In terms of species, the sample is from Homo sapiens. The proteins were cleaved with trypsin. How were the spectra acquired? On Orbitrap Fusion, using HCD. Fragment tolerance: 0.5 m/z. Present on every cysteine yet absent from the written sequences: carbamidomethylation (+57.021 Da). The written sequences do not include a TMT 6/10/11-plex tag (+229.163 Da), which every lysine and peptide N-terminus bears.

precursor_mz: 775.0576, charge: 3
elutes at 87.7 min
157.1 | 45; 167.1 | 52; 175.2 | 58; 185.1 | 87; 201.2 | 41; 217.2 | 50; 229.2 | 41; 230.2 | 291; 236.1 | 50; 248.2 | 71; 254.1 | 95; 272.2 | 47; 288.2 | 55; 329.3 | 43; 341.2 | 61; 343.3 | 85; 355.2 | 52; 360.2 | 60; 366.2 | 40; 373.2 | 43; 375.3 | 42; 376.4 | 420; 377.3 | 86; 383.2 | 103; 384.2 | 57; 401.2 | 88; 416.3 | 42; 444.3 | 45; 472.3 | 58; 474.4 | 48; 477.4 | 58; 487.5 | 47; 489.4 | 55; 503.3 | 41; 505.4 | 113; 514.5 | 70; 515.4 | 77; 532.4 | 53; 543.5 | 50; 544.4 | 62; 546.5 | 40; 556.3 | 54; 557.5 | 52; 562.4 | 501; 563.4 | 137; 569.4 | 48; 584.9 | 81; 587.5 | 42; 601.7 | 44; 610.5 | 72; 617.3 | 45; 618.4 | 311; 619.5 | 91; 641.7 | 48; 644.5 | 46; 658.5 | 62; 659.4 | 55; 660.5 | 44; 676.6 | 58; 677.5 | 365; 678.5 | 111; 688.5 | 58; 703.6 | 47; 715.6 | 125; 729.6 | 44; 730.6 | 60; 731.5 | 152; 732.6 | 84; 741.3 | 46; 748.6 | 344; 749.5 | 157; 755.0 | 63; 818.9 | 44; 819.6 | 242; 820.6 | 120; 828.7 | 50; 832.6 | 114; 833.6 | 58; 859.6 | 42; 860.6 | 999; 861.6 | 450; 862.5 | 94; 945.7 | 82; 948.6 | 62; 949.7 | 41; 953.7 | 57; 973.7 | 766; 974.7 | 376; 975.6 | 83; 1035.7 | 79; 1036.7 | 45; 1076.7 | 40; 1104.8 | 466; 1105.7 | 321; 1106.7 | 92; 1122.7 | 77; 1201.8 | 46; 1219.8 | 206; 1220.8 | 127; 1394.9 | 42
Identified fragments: 376.4 (y1) | 505.4 (y2) | 562.4 (y3) | 677.5 (y4) | 748.6 (y5) | 819.6 (y6) | 948.6 (y7) | 1035.7 (y8) | 1122.7 (y9) | 1219.8 (y10) | 610.5 (y10²⁺) | 343.3 (b1) | 503.3 (b2) | 618.4 (b3) | 731.5 (b4) | 860.6 (b5) | 973.7 (b6) | 1104.8 (b7) | 1201.8 (b8) | 688.5 (b10²⁺) | 730.6 (y5-H2O) | 703.6 (a4) | 832.6 (a5) | 945.7 (a6) | 1076.7 (a7) | 377.3 (y1 iso1) | 563.4 (y3 iso1) | 619.5 (b3 iso1) | 678.5 (y4 iso1) | 749.5 (y5 iso1) | 820.6 (y6 iso1) | 861.6 (b5 iso1) | 949.7 (y7 iso1) | 1036.7 (y8 iso1) | 1105.7 (b7 iso1) | 1220.8 (y10 iso1)
Plausible peptides:
1) LCDLEIMPSSEAADGEK - 0.99
Formula: C92[13C]8H165N21[15N]2O35S2
Theoretical neutral mass: 2322.1489 Da
Cleavages seen: 16 of 16
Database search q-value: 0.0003
Protein match: GRIP and coiled-coil domain-containing protein 1 (GCC1, Q96CN9)
Protein positions: 459-475
Taxon: Homo sapiens
Neutral mass: 2322.151 Da
Order taken from the database: none